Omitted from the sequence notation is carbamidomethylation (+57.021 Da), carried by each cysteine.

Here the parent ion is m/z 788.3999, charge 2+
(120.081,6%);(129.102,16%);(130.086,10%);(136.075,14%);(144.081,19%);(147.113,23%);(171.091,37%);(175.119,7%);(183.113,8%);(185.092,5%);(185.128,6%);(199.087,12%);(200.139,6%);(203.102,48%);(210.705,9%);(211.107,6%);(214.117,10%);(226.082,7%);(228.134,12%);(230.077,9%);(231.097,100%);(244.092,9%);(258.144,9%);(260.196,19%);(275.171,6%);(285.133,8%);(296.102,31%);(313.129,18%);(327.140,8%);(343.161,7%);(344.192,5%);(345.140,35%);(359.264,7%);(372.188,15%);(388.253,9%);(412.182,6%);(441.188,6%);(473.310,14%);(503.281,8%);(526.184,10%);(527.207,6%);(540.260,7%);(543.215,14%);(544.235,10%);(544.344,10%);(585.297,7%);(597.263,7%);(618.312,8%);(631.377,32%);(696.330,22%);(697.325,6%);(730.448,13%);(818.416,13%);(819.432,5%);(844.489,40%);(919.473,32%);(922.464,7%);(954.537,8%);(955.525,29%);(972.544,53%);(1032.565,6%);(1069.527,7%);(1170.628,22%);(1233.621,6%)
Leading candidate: INDSNITSLDDLQK
Est. probability: 99%
Alternative assignments: nothing close
Modified residues: none
Molecular formula: C65H110N18O27
Monoisotopic mass: 1574.7788 Da
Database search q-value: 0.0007
Order taken from the database: I1-N2, S4-N5, T7-L9
Ion assignments:
(120.081,6%) ?;(129.102,16%) y1-H2O;(130.086,10%) y1-NH3;(136.075,14%) ?;(144.081,19%) ?;(147.113,23%) y1;(171.091,37%) ?;(175.119,7%) ?;(183.113,8%) ?;(185.092,5%) ?;(185.128,6%) ?;(199.087,12%) ?;(200.139,6%) a2;(203.102,48%) ?;(210.705,9%) ?;(211.107,6%) b2-NH3;(214.117,10%) ?;(226.082,7%) ?;(228.134,12%) b2;(230.077,9%) ?;(231.097,100%) ?;(244.092,9%) ?;(258.144,9%) y2-NH3;(260.196,19%) ?;(275.171,6%) y2;(285.133,8%) ?;(296.102,31%) ?;(313.129,18%) ?;(327.140,8%) ?;(343.161,7%) b3;(344.192,5%) ?;(345.140,35%) ?;(359.264,7%) ?;(372.188,15%) ?;(388.253,9%) y3;(412.182,6%) b4-H2O;(441.188,6%) ?;(473.310,14%) ?;(503.281,8%) y4;(526.184,10%) ?;(527.207,6%) b5-NH3;(540.260,7%) ?;(543.215,14%) ?;(544.235,10%) b5;(544.344,10%) ?;(585.297,7%) ?;(597.263,7%) ?;(618.312,8%) y5;(631.377,32%) ?;(696.330,22%) ?;(697.325,6%) ?;(730.448,13%) ?;(818.416,13%) ?;(819.432,5%) ?;(844.489,40%) ?;(919.473,32%) y8;(922.464,7%) ?;(954.537,8%) ?;(955.525,29%) ?;(972.544,53%) ?;(1032.565,6%) y9;(1069.527,7%) ?;(1170.628,22%) ?;(1233.621,6%) y11

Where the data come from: Sample conditions: organism: human gut metagenome; material: feces. Enzyme: trypsin. What were the spectra measured on? Q Exactive HF.